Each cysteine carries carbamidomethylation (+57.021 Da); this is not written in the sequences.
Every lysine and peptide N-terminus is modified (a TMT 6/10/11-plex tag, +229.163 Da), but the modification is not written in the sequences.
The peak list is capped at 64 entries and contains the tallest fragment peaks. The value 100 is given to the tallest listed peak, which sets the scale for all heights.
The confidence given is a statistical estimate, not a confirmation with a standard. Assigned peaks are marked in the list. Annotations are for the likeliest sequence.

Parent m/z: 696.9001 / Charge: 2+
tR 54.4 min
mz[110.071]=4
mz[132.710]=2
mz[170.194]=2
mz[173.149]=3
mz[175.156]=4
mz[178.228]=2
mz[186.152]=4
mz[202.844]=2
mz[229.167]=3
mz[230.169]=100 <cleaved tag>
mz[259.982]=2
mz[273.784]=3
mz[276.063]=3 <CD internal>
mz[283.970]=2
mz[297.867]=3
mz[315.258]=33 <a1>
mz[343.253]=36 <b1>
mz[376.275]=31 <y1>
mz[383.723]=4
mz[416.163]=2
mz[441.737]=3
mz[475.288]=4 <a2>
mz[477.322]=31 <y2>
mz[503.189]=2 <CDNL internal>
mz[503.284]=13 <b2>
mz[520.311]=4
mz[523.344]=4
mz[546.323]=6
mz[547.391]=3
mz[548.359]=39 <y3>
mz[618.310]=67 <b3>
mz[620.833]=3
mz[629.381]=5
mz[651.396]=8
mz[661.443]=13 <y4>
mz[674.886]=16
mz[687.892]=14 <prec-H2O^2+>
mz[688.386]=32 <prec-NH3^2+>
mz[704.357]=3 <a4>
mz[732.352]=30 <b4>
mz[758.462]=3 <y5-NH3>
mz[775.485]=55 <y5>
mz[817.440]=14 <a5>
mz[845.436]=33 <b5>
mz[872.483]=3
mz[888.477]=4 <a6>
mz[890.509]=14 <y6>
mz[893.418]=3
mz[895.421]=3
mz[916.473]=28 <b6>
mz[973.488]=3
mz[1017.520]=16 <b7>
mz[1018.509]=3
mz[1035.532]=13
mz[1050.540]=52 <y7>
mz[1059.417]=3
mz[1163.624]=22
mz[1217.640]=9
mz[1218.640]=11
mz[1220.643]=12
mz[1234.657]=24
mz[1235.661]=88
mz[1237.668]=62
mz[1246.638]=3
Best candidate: ICDNLATK [high]
Mods: only the fixed ones
Elemental formula: C54[13C]8H107N13[15N]2O18S
Monoisotopic mass: 1391.7848 Da
Matched intensity: 65%
Bond coverage: 7 of 7
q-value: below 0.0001
Protein's organism: Felis catus
Observed mass: 1391.786 Da
Residues whose order the peaks leave open: none

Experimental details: Taxonomy: Felis catus. Recorded for this sample: material: kidney cortex. The proteins were cleaved with trypsin. Measurements were performed with Orbitrap Fusion Lumos as the instrument.